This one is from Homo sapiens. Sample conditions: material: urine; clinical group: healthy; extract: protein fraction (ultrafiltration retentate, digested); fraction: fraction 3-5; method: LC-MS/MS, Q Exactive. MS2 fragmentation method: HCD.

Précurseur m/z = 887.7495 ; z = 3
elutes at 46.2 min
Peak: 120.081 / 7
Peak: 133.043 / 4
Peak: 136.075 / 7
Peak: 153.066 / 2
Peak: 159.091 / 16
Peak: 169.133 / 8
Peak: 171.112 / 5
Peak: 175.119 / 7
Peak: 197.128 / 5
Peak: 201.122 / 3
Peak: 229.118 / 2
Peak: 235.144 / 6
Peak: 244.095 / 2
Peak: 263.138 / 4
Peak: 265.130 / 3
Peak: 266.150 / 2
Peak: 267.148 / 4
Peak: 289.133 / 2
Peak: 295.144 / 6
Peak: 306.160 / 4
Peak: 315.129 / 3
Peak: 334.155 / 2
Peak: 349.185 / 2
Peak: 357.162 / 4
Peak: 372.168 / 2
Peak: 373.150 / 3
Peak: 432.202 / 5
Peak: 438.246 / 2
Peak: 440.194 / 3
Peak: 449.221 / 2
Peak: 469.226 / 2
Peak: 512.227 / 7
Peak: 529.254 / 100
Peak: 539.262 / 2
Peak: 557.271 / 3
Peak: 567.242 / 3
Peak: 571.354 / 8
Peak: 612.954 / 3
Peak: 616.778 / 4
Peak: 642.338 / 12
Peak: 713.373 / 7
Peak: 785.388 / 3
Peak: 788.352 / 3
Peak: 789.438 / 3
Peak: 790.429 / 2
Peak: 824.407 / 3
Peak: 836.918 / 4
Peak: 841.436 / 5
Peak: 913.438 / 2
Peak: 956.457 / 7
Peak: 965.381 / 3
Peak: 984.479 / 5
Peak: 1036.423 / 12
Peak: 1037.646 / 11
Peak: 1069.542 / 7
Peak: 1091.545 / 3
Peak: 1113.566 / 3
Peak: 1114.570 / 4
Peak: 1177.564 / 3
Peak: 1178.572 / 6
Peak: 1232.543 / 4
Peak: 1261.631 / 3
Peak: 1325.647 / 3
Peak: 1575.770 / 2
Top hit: FFLC(cam)SM(ox)YAPVC(cam)TVLDQAIPPC(cam)R 0.99
Modified residues: carbamidomethylation on C4, oxidation on M6, carbamidomethylation on C11 and carbamidomethylation on C21
Monoisotopic mass: 2660.2259 Da
Share of listed intensity explained: 61%
Backbone bonds with an ion: 12 of 21
Matched peaks: 120.081: imm. F, 133.043: imm. C(cam), 136.075: imm. Y, 169.133: internal-PV-CO, 175.119: y1, 197.128: internal-PV, 201.122: internal-TV, 229.118: internal-LD, 265.130: y4++, 267.148: a2, 295.144: b2, 315.129: internal-DQA, 432.202: y3, 512.227: y4-NH3, 529.254: y4, 557.271: internal-PVC(cam)TV, 642.338: y5, 713.373: y6, 824.407: y7-NH3, 841.436: y7, 956.457: y8, 965.381: b7, 1036.423: b8, 1069.542: y9, 1232.543: b10